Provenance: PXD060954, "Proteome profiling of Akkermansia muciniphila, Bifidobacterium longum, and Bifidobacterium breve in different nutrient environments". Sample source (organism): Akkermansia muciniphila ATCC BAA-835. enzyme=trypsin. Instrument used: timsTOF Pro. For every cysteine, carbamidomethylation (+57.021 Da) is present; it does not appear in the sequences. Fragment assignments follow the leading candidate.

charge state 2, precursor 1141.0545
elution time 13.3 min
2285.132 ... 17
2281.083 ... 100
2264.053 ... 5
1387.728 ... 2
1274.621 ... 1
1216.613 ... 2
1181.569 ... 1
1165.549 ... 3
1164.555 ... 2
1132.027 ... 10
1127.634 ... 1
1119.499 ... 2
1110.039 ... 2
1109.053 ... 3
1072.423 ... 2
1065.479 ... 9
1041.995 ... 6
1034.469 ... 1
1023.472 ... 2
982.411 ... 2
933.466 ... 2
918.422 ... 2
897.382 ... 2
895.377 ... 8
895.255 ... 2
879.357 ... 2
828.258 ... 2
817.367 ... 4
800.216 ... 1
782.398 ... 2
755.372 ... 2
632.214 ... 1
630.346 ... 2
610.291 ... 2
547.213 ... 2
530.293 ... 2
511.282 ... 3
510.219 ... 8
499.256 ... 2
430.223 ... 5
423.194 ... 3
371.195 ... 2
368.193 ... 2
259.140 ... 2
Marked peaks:
ion	m/z
y3	423.19
y4	510.22
y8	895.38
y10	1065.48
y11	1164.56
b5	430.22
b7	630.35
b13	1216.61
y12-H2O	1274.62
y16-H2O++	817.37
b6-H2O	511.28
parent-CH4SO++	1109.05
parent-H2O++	1132.03
parent	2281.08
Rank 1: TVGATVTSTNGQVGIGDNVSM[Oxidation]EK (0.90)
Modified residues: oxidation on M21; Error: +1.8 ppm; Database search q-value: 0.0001; From protein: Outer membrane autotransporter barrel domain protein (Amuc_0687, B2UPY9); Location: 144-166; Protein's organism: Akkermansia muciniphila; Measured neutral mass: 2280.094 Da